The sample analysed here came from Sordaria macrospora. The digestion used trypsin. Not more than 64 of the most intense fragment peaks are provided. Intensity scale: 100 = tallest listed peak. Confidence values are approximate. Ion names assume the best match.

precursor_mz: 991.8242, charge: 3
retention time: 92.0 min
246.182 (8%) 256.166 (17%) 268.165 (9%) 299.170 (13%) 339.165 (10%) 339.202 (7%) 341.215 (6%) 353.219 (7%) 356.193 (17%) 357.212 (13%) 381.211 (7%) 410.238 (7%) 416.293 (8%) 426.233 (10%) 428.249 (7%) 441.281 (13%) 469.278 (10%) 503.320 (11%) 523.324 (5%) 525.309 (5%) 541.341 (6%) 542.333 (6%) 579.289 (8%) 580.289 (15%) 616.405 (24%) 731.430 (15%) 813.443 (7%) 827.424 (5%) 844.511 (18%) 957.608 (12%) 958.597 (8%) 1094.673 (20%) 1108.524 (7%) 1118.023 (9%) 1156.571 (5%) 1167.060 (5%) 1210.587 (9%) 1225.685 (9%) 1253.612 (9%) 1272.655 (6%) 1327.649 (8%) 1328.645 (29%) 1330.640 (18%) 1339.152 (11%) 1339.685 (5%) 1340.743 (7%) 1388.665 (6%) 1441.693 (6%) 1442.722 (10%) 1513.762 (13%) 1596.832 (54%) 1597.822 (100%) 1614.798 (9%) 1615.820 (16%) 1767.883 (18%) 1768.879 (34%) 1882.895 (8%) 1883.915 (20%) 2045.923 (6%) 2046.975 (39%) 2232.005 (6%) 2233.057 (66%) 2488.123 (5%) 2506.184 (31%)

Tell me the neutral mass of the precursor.
Using (m/z − 1.00728) × 3, the mass is 2972.451 Da.

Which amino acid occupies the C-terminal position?
K (lysine).

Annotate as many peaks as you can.
246.18 y2 +VK
416.29 y4 +GL
503.32 y5 +S
616.41 y6 +L
731.43 y7 +D
844.51 y8 +L
957.61 y9 +L
1094.67 y10 +H
1225.69 y11 +M
1596.83 y14 +PC(+57.02)N
1767.88 y16 +GN
1882.90 y17 +D
299.17 b3 +AQV
356.19 b4 +G
469.28 b5 +I
357.21 y7-H2O 2+
2488.12 y22-NH3
1442.72 y26-H2O 2+
339.17 b4-NH3
441.28 a5
1597.82 y14 isotope
1768.88 y16 isotope

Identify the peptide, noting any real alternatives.
AQVGISSVWYDGNPC(+57.02)NMHLLDLSGLVK
P(correct): 99%

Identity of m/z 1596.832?
m/z 1596.832 is identified as y14, representing the last 14 residues (PCNMHLLDLSGLVK), charge 1+.

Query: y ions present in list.
y2, y4, y5, y6, y7, y8, y9, y10, y11, y14, y16 and y17.

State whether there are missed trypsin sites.
None.

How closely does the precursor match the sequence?
The computed m/z is 991.8248; the error is therefore -0.6 ppm.